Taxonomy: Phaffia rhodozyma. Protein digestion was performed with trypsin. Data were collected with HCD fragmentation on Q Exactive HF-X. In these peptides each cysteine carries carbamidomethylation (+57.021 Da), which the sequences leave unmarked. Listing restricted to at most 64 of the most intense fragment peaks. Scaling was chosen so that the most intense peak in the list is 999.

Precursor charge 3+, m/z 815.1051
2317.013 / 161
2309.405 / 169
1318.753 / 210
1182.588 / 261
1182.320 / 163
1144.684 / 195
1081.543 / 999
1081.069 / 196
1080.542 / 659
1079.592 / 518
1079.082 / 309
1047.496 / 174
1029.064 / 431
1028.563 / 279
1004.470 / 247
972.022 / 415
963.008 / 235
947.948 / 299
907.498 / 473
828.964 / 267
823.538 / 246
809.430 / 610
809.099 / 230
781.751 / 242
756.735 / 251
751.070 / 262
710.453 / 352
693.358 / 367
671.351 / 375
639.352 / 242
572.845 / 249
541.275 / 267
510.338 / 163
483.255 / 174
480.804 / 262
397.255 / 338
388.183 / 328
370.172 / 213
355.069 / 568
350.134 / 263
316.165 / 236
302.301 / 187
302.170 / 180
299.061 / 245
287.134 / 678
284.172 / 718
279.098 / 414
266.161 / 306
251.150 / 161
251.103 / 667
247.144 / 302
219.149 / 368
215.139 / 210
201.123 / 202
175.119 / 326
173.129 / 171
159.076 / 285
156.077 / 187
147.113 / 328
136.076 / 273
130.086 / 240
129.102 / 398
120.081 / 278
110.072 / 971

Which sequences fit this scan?
#1 TGQTLEGTHSISSPSHISLLIHK - firm

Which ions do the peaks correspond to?
| m/z | ion |
|---|---|
| 147.11 | y_1 |
| 284.17 | y_2 |
| 397.26 | y_3 |
| 510.34 | y_4 |
| 710.45 | y_6 |
| 823.54 | y_7 |
| 480.80 | y_8^2+ |
| 1144.68 | y_10 |
| 572.85 | y_10^2+ |
| 1318.75 | y_12 |
| 907.50 | y_17^2+ |
| 972.02 | y_18^2+ |
| 1028.56 | y_19^2+ |
| 1079.08 | y_20^2+ |
| 159.08 | b_2 |
| 287.13 | b_3 |
| 388.18 | b_4 |
| 129.10 | y_1-H2O |
| 130.09 | y_1-NH3 |
| 266.16 | y_2-H2O |
| 963.01 | y_18-H2O^2+ |
| 370.17 | b_4-H2O |
| 483.26 | b_5-H2O |
| 809.10 | precursor-H2O^3+ |
| 809.43 | precursor-NH3^3+ |
| 173.13 | int SI-CO |
| 201.12 | int SI |
| 215.14 | int TL |
| 251.15 | int HI |
| 110.07 | imm H |
| 1029.06 | y_19^2+ iso1 |
| 1079.59 | y_20^2+ iso1 |